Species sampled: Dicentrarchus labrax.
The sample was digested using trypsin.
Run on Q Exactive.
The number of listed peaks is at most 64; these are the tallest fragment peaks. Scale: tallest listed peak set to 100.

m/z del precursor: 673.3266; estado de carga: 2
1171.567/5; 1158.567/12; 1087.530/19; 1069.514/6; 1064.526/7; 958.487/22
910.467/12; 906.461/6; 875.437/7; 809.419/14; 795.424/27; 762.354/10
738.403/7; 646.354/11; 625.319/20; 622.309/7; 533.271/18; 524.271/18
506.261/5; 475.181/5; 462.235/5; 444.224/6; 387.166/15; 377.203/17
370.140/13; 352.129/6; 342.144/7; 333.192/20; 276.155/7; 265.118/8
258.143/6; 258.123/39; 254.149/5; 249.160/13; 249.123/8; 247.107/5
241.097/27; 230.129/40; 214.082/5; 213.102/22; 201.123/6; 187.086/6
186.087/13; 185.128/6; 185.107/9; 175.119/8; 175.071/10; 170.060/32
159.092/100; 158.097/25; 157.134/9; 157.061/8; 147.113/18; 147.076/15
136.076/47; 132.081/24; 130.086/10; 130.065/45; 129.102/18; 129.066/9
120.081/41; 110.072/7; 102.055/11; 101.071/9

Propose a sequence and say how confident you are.
SSGGFTYIAEWK - 99%

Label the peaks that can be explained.
102.06 (Imm-E) | 120.08 (Imm-F) | 129.10 (y1-18) | 130.09 (y1-17) | 136.08 (Imm-Y) | 147.08 (a2) | 147.11 (y1) | 157.06 (b2-18) | 159.09 (Imm-W) | 175.07 (b2) | 214.08 (b3-18) | 333.19 (y2) | 444.22 (y3-18) | 462.24 (y3) | 533.27 (y4) | 646.35 (y5) | 809.42 (y6) | 910.47 (y7) | 1171.57 (y10)
Looks chimeric with: WAEYGLTFTEK, charge 2, m/z 672.83; its peaks: 258.12 (b2) | 276.16 (y2) | 377.20 (y3) | 387.17 (b3) | 524.27 (y4) | 625.32 (y5) | 738.40 (y6) | 795.42 (y7) | 958.49 (y8) | 1087.53 (y9) | 1158.57 (y10)